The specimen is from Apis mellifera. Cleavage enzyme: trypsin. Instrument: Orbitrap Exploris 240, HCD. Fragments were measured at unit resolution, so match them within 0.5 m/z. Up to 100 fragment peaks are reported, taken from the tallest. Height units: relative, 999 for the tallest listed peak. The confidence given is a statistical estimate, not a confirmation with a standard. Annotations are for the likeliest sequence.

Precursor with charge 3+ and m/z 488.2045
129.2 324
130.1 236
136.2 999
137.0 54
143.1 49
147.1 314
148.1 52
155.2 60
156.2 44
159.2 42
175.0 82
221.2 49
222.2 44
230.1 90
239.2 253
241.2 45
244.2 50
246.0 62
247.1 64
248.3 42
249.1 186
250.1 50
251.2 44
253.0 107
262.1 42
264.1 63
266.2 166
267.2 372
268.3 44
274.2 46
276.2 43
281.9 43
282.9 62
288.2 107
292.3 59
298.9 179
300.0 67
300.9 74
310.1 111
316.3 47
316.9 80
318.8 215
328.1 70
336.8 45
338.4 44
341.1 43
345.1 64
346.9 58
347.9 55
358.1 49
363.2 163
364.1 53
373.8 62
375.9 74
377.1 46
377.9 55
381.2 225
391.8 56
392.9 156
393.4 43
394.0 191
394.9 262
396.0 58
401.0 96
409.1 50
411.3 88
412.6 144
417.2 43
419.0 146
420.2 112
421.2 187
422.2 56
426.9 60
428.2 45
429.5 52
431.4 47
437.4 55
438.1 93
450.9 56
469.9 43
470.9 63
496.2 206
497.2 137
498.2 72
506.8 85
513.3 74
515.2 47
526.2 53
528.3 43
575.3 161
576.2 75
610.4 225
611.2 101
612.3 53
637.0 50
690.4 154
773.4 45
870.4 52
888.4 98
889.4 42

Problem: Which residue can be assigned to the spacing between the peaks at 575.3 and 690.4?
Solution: The interval measures 115.1 and matches aspartate (D), residue mass 115.0.

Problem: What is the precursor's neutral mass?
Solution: 1461.592 Da, which is the difference m/z − 1.00728 multiplied by 3.

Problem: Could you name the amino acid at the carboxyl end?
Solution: Lysine (K).

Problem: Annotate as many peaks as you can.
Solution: y(1) 147.1, y(2) 310.1, y(4) 575.3, y(4)^2 288.2, y(5) 690.4, b(2) 267.2, b(3) 381.2, b(4) 496.2, b(5) 610.4, b(6) 773.4, b(7) 888.4, y(1)-H2O 129.2, y(3)-H2O 420.2, y(3)-NH3 421.2, b(3)-H2O 363.2, a(2) 239.2, imm Y 136.2, y(3)-NH3 13C 422.2, y(4) 13C 576.2, b(5) 13C 611.2, b(7) 13C 889.4

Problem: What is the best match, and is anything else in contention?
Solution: HENDNYDHQYK
Confidence in the match: secure, 99%

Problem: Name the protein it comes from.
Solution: Protein catecholamines up (412094, A0A7M7GXG9), residues 74 to 84 (other genes whose proteins hold it: 1).

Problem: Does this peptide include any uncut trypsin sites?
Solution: It has none.

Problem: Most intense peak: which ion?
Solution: m/z 136.2: imm Y, the immonium ion of tyrosine.

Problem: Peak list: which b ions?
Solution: b2, b3, b4, b5, b6 and b7.